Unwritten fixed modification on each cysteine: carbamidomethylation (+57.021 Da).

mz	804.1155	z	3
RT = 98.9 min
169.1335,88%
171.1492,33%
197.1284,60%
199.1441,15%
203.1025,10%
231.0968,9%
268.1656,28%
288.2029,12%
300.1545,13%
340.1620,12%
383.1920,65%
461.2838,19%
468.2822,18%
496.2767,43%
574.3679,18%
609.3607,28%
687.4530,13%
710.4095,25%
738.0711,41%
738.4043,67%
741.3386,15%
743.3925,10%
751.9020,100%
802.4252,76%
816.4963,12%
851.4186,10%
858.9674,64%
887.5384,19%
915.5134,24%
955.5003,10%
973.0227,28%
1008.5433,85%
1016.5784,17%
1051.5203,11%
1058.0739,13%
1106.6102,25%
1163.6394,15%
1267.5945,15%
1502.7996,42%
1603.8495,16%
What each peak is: [(169.1335, "internal VP-CO"), (171.1492, "a2"), (197.1284, "internal VP"), (199.1441, "b2"), (268.1656, "internal PVA"), (300.1545, "internal ADI"), (340.1620, "internal PNQ"), (383.1920, "internal PVAD"), (461.2838, "y4"), (496.2767, "internal PVADI"), (574.3679, "y5"), (609.3607, "internal PVADII"), (687.4530, "y6"), (738.0711, "y20^3"), (738.4043, "y20^3+i"), (743.3925, "y13-NH3^2"), (751.9020, "y13^2"), (802.4252, "y14^2"), (816.4963, "y7"), (858.9674, "y15^2"), (887.5384, "y8"), (915.5134, "y16^2"), (973.0227, "y17^2"), (1008.5433, "y18^2"), (1016.5784, "y9"), (1058.0739, "y19^2"), (1106.6102, "y20^2"), (1163.6394, "y10"), (1502.7996, "y13"), (1603.8495, "y14")]
Interpretation: VVPVADIITPNQFEAELLTGRK (prob. 99%)
Modifications: none
Molecular formula: C109H180N28O33
Precursor mass error: -0.9 ppm
Intensity explained: 89%
Bond coverage: 15 of 21
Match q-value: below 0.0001
From protein: Pyridoxal kinase (PDXK, Q0II59)
Protein positions: 140-161
Neutral mass: 2409.325 Da

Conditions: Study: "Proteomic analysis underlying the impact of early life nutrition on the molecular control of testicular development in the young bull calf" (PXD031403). The sample under study is from Bos taurus. Experimental condition: material: testes parenchyma. The protein sample was treated with trypsin for digestion. Mass spectrometer Q Exactive, fragmentation HCD.